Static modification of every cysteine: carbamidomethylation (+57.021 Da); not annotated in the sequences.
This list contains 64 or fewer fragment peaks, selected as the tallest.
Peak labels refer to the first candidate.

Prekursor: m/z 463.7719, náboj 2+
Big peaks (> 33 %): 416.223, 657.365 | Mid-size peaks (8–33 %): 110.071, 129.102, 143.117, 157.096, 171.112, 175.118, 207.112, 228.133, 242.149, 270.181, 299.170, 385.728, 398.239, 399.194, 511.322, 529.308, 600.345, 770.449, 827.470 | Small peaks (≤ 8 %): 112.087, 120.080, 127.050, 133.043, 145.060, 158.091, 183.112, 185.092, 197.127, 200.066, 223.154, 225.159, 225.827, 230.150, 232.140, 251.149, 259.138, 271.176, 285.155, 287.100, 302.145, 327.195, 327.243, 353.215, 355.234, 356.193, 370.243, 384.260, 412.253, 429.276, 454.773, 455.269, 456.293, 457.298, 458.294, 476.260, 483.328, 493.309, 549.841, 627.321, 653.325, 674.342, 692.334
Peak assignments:
m/z 175.118: y1
m/z 232.140: y2
m/z 416.223: y4
m/z 529.308: y5
m/z 600.345: y6
m/z 657.365: y7
m/z 770.449: y8
m/z 385.728: y8²⁺
m/z 827.470: y9
m/z 157.096: b2
m/z 270.181: b3
m/z 398.239: b5
m/z 511.322: b6
m/z 158.091: y1-NH3
m/z 302.145: y3-NH3
m/z 399.194: y4-NH3
m/z 493.309: b6-H2O
m/z 129.102: a2
m/z 370.243: a5
m/z 483.328: a6
m/z 454.773: p-H2O²⁺
m/z 127.050: internal-SG-H2O
m/z 143.117: internal-GL-CO
m/z 145.060: internal-SG
m/z 171.112: internal-GL
m/z 185.092: internal-PS
m/z 228.133: internal-GLG
m/z 242.149: internal-LGA
m/z 299.170: internal-GLGA
m/z 355.234: internal-LGAI
m/z 112.087: immonium R-NH3
Candidates:
#1 VGLGAIPSGR [0.99]
Modifications: none; Chemical formula: C40H71N13O12; Theoretical neutral mass: 925.5345 Da; Precursor error: -5.7 ppm; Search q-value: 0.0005; Protein match: PHD finger protein 10 (PHF10, Q8WUB8); Species: Homo sapiens; Residues whose order the peaks leave open: P7-S8

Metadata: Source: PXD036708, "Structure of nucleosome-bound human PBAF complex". The sample was sourced from Homo sapiens. The sample: strain: Expi293F; material: purified recombinant PBAF complex bound to acetylated nucleosome; treatment: DSS cross-linking with ADP-BeF3. The sample was digested using trypsin. The fragmentation method was HCD, and the measurements were made on Q Exactive.